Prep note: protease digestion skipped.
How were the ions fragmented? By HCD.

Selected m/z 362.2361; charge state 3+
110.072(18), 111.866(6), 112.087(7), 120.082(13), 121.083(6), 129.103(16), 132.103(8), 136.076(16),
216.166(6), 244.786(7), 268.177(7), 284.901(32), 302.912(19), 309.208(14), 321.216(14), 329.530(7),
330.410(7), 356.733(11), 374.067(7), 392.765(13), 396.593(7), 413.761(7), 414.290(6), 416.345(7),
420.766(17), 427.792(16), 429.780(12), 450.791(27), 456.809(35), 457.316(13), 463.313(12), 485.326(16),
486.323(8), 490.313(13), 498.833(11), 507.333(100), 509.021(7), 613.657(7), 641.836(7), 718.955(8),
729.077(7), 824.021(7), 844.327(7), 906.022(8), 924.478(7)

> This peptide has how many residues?
A total of 9 residues.

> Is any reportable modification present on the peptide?
No reportable modification.

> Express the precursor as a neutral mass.
Applying (m/z − 1.00728) × 3 yields 1083.686 Da.

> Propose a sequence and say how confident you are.
ATKRVRQLL
Confidence: confident

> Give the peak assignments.
507.333 → y8^2
456.809 → y7^2
420.766 → b7^2
392.765 → y6^2
356.733 → b6^2
132.103 → y1
112.087 → imm. R-NH3

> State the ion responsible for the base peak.
m/z: 507.333 | Ion: y8^2 | Description: the last 8 residues (TKRVRQLL), charge 2+